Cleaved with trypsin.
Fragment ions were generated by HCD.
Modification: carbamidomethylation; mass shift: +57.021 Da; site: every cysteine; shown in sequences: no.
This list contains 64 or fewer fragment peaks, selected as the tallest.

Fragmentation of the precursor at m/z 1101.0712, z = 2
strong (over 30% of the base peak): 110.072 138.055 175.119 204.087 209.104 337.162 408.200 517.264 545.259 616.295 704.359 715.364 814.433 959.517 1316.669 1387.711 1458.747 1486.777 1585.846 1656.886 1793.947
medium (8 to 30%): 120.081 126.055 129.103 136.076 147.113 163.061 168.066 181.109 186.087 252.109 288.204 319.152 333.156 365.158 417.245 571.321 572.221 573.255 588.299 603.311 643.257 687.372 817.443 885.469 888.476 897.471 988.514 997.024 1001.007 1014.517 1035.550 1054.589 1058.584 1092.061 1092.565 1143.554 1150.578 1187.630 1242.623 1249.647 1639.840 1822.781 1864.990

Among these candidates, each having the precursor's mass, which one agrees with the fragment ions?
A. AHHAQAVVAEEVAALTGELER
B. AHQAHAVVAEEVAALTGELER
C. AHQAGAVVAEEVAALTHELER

Answer B: AHQAHAVVAEEVAALTGELER.

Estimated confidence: very high
Peaks accounted for: 110.072 (imm(H)), 175.119 (y1+), 181.109 (a2+), 209.104 (b2+), 319.152 (b3-H2O+), 337.162 (b3+), 408.200 (b4+), 417.245 (y3+), 517.264 (a5+), 545.259 (b5+), 588.299 (a6+), 603.311 (y5+), 616.295 (b6+), 687.372 (a7+), 704.359 (y6+), 715.364 (b7+), 814.433 (b8+), 817.443 (y7+), 885.469 (b9+), 888.476 (y8+), 897.471 (y17++), 959.517 (y9+), 988.514 (y19-NH3++), 997.024 (y19++), 1014.517 (b10+), 1058.584 (y10+), 1092.061 (prec-H2O++), 1092.565 (prec-NH3++), 1143.554 (b11+), 1187.630 (y11+), 1242.623 (b12+), 1316.669 (y12+), 1387.711 (y13+), 1486.777 (y14+), 1585.846 (y15+), 1656.886 (y16+), 1793.947 (y17+), 1864.990 (y18+)